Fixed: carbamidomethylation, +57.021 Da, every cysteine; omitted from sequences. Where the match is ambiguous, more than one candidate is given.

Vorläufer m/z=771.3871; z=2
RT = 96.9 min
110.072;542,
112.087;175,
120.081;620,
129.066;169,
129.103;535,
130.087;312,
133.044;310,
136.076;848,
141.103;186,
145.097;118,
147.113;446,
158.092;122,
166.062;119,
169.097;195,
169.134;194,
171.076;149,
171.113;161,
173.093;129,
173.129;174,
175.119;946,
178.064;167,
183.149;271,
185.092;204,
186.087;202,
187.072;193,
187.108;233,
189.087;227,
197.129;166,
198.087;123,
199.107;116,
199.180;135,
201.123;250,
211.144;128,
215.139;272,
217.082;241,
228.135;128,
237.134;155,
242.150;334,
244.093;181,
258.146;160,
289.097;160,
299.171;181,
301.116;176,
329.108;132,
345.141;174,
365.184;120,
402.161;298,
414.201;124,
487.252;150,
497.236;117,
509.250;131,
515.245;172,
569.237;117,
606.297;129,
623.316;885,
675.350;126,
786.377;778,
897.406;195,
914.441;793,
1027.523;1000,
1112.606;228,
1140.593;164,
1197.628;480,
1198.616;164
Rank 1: TDQGLLQYPYSTR
How sure: 0.99
Not ruled out: none in contention
Mods: none | Monoisotopic mass: 1540.7522 Da | Explained intensity: 52% | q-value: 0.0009 | Stretches of unproven order: T1-D2, P9-T12
Ion assignments:
- 1027.523: y8
- 175.119: y1
- 623.316: y5
- 136.076: imm. Y
- 914.441: y7
- 786.377: y6
- 1197.628: y10
- 242.150: internal LQ
- 402.161: b4
- 217.082: b2
- 189.087: a2
- 186.087: internal QG
- 897.406: y7-17
- 299.171: internal QGL
- 244.093: internal DQ
- 301.116: internal DQG
- 112.087: imm. R-17
- 345.141: b3
- 515.245: b5
- 171.113: internal GL
- 487.252: a5
- 414.201: internal DQGL
- 158.092: y1-17
- 497.236: b5-18

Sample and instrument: Species listed for the study: Caenorhabditis elegans and Homo sapiens. Enzyme used for proteolysis: trypsin. Note that the data were acquired on Q Exactive HF with HCD fragmentation.